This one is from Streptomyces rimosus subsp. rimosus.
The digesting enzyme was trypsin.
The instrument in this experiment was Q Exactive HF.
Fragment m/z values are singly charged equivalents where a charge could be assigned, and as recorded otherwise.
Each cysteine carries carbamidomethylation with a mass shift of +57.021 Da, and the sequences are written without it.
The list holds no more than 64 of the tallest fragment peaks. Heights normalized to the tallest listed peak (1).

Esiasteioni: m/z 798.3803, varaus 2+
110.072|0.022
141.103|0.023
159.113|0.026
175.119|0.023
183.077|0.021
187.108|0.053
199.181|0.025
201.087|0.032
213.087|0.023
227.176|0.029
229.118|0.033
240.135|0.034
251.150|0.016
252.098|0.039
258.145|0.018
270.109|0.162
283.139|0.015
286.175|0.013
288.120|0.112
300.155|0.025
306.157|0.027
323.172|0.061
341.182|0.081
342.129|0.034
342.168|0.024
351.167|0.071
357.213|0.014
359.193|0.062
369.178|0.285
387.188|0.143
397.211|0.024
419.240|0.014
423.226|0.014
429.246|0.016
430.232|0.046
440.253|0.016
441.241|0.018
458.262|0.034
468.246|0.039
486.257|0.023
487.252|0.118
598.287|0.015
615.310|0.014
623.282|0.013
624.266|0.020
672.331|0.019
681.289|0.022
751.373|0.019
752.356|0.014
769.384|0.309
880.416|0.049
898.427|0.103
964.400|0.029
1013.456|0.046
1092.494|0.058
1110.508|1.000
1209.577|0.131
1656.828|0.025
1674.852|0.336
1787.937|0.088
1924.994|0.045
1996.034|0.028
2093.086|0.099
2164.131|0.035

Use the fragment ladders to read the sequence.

The precursor ion at m/z 798.3803 carries charge 2+, so its neutral mass is 1594.746 Da.

y series, C-terminal end first, starting from the mass of water plus a proton (19.018):
y(n) 430.232: +411.214 = a gap, left open
y(n) 487.252: +57.020 = G
y(n) 615.310: +128.058 = Q
y(n) 672.331: +57.021 = G
y(n) 769.384: +97.053 = P
y(n) 898.427: +129.043 = E
y(n) 1013.456: +115.029 = D
y(n) 1110.508: +97.052 = P
y(n) 1209.577: +99.069 = V
Last y ion to MH+: 386.18 = a gap, left open

With a proton (1.007) as the starting point, the b ladder from the N-terminus reads:
b2 201.087: +200.080 = a gap (could be A + E, in either order)
b3 288.120: +87.033 = S
b4 387.188: +99.068 = V
b5 486.257: +99.069 = V

Reading, N- to C-terminus: <200.080>SVVPDEPGQG<411.214> (unresolved stretches are given as masses).

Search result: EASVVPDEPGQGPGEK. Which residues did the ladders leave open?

200.080: EA, 200.080 by calculation
411.214: PGEK, 411.212 by calculation
Total: 1594.747 Da calculated, 1594.746 Da from the precursor.

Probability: 99%
Marked peaks: 430.232 -> y4; 487.252 -> y5; 615.310 -> y6; 672.331 -> y7; 769.384 -> y8; 898.427 -> y9; 1013.456 -> y10; 1110.508 -> y11; 1209.577 -> y12; 201.087 -> b2; 288.120 -> b3; 387.188 -> b4; 486.257 -> b5; 258.145 -> y2-H2O; 598.287 -> y6-NH3; 751.373 -> y8-H2O; 752.356 -> y8-NH3; 880.416 -> y9-H2O; 183.077 -> b2-H2O; 270.109 -> b3-H2O; 369.178 -> b4-H2O; 468.246 -> b5-H2O; 1092.494 -> b11-NH3; 359.193 -> a4; 458.262 -> a5; 159.113 -> internal SV-CO; 187.108 -> internal SV; 213.087 -> internal PD; 283.139 -> internal PGQ; 286.175 -> internal SVV; 342.129 -> internal PDE; 357.213 -> internal ASVV; 624.266 -> internal PDEPGQ